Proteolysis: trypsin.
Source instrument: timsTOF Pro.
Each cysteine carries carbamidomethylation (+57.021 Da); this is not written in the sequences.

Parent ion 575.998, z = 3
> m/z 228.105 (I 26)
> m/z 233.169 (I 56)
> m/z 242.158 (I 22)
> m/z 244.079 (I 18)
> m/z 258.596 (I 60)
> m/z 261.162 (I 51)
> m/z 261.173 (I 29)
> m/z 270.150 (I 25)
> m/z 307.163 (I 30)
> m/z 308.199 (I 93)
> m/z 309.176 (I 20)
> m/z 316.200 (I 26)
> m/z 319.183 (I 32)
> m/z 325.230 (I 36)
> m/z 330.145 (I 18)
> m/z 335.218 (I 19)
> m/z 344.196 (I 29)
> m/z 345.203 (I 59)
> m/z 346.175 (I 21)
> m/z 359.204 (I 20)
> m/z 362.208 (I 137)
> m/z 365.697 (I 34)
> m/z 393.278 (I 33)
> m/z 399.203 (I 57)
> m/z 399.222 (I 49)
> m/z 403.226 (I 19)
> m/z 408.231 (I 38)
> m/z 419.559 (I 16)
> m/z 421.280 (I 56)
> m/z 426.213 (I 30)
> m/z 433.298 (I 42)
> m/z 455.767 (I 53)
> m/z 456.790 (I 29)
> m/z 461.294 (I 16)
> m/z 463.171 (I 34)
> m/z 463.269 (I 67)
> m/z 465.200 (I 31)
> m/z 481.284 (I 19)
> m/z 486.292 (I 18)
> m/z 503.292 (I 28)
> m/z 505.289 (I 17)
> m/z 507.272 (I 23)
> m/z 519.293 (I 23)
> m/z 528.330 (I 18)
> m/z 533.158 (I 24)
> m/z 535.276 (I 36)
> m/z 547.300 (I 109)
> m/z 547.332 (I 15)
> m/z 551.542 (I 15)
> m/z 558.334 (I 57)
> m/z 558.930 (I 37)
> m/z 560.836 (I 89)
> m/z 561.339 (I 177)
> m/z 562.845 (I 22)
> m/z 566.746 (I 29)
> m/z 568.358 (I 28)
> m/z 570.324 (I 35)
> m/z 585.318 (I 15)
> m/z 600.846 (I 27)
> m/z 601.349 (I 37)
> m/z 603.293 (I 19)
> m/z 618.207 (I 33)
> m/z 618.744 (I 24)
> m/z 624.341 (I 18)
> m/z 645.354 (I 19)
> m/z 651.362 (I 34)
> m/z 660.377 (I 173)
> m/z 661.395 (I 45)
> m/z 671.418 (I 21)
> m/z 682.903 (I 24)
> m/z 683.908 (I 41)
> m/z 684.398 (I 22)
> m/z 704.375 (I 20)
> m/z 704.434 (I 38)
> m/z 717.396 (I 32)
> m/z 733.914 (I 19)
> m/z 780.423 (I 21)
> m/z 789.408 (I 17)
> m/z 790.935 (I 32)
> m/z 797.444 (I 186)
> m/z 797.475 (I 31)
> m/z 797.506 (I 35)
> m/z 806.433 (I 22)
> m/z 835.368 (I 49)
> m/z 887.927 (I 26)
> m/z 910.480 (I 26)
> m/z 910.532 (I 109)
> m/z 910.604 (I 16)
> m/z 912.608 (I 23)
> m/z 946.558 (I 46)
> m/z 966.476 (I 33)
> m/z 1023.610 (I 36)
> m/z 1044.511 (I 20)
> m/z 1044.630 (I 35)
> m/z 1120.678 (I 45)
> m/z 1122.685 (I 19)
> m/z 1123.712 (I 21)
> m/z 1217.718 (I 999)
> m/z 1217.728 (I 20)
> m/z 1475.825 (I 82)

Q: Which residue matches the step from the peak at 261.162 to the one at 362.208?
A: Observed difference: 101.046. Matching residue: threonine (T). Residue mass: 101.048.

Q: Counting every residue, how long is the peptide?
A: 14 residues long.

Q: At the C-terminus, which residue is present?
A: R = arginine.

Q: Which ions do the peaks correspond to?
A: 547.300 -> y4 | 660.377 -> y5 +L | 797.444 -> y6 +H | 399.222 -> y6++ | 910.532 -> y7 +L | 455.767 -> y7++ | 1023.610 -> y8 +I | 1120.678 -> y9 +P | 560.836 -> y9++ | 1217.718 -> y10 +P | 682.903 -> y11++ +F | 261.162 -> b2 +FL | 362.208 -> b3 +T | 780.423 -> y6-NH3 | 600.846 -> y10-NH3++ | 344.196 -> b3-H2O | 233.169 -> a2 | 570.324 -> p-NH3+++ | 308.199 -> int. PPI | 346.175 -> int. TFP | 421.280 -> int. PPIL | 601.349 -> y10-NH3++ isotope

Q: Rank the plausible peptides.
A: FLTFPPILHLQLMR
ID confidence: very high, 99%

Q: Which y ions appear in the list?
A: y4, y5, y6, y7, y8, y9, y10 and y11.

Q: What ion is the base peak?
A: The identity of the m/z 1217.718 peak is y10: the last 10 residues (PPILHLQLMR), charge 1+.